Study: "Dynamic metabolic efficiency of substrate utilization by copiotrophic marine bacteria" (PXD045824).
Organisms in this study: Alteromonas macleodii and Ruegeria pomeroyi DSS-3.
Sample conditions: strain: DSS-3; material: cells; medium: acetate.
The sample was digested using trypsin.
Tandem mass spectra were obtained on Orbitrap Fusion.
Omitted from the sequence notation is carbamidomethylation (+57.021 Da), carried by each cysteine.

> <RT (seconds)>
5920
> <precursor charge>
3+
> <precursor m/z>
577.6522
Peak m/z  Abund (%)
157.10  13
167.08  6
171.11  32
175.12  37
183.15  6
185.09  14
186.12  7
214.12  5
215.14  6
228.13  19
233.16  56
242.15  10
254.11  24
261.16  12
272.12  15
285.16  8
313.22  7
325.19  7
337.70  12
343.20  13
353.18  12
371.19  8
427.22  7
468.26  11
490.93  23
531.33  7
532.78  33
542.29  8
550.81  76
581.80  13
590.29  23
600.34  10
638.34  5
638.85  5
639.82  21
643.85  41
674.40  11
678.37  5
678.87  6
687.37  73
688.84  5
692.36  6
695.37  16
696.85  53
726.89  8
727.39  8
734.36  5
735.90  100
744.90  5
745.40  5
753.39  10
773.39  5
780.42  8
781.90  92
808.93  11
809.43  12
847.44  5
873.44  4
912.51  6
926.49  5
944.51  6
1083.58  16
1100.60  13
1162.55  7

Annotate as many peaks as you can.
175.12 y1 +R
674.40 y5
337.70 y5 2+
1100.60 y9
550.81 y9 2+
600.34 y10 2+ +V
643.85 y11 2+ +S
687.37 y12 2+ +S
735.90 y13 2+ +P
490.93 y13 3+
809.43 y14 2+ +F
261.16 b2 +LF
873.44 y7-NH3
1083.58 y9-NH3
542.29 y9-NH3 2+
678.37 y12-H2O 2+
726.89 y13-H2O 2+
233.16 a2
157.10 internal PS-CO
167.08 internal PS-H2O
185.09 internal PS
215.14 internal LT
254.11 internal PSS-H2O
272.12 internal PSS
371.19 internal PSSV
427.22 internal PLTD
678.87 y12-H2O 2+ isotope
727.39 y13-H2O 2+ isotope

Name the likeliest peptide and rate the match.
LFPSSVPLTDELTRR 99%